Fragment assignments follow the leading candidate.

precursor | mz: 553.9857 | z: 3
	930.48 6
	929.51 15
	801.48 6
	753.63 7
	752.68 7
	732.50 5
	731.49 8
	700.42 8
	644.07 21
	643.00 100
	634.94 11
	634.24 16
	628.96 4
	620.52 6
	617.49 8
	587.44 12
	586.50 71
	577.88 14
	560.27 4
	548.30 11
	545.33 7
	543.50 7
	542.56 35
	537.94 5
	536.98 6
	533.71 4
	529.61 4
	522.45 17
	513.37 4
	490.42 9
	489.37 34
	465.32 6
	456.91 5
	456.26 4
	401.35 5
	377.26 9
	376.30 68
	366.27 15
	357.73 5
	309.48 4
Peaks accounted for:
mz,ion
366.27,y4++
376.30,y1
377.26,y1 M+1
401.35,b5++
456.26,b6-H2O++
465.32,b6++
489.37,y2
490.42,y2 M+1
513.37,b7-H2O++
522.45,b7++
548.30,precursor-H2O+++
586.50,b8++
617.49,y3
643.00,b9++
700.42,b4
731.49,y4
732.50,y4 M+1
801.48,b5
929.51,b6
930.48,b6 M+1
Putative IDs: {"(tmt)-NLENTQNQIK(tmt)": "very strong"}
PTMs: a TMT 6/10/11-plex tag on the N-terminus and a TMT 6/10/11-plex tag on K10
Chemical formula: C65[13C]8H124N18[15N]2O23
Theoretical neutral mass: 1658.9357 Da
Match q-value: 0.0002
Protein: Uveal autoantigen with coiled-coil domains and ankyrin repeats (UACA, Q9BZF9)
Observed mass: 1658.935 Da

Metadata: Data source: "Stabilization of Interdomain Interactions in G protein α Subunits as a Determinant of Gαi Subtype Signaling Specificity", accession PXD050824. This one is from Homo sapiens. Protein cleavage by trypsin. For these measurements the instrument was Orbitrap Fusion and fragmentation was done by CID. The fragment scans are low resolution (about ±0.5 m/z).